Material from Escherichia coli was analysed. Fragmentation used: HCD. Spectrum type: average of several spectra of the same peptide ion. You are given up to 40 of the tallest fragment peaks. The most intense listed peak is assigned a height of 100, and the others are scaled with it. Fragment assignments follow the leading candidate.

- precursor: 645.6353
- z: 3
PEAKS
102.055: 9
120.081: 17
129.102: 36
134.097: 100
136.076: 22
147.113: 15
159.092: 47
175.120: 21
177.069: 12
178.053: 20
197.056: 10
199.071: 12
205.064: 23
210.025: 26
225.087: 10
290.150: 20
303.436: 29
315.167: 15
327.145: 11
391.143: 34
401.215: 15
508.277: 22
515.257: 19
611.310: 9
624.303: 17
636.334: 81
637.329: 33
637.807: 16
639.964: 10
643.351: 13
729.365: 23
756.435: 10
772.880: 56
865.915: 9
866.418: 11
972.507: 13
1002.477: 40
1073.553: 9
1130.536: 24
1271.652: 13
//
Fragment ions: 175.120 = y1+ +R; 401.215 = y3+ +PE; 515.257 = y4+ +N; 643.351 = y5+ +K; 756.435 = y6+ +L; 972.507 = y8+ +SE; 1073.553 = y9+ +T; 1271.652 = y11+ +PT; 636.334 = y11++; 729.365 = y13++ +GE; 772.880 = y14++ +S; 865.915 = y15++ +W; 205.064 = b2+ +M(+15.99)G; 391.143 = b3+ +W; 327.145 = b3-CH4SO+; 177.069 = a2+; 624.303 = prec-CH4SO+++; 639.964 = prec-NH3+++; 102.055 = E immonium; 159.092 = W immonium; 866.418 = y15++ isotope
Likeliest peptide: M(+15.99)GWSGEPTTSELKNPER
Confidence: near certain
Other contenders: nothing close
Modified residues: oxidation on M1 | Protein: Endo-type membrane-bound lytic murein transglycosylase A (emtA, P0C960) | Position in protein: 96-112 | Protein's organism: Escherichia coli | Order not fixed by the main ion series: M1-G2, G5-E6, P7-T8, S10-E11, P15-E16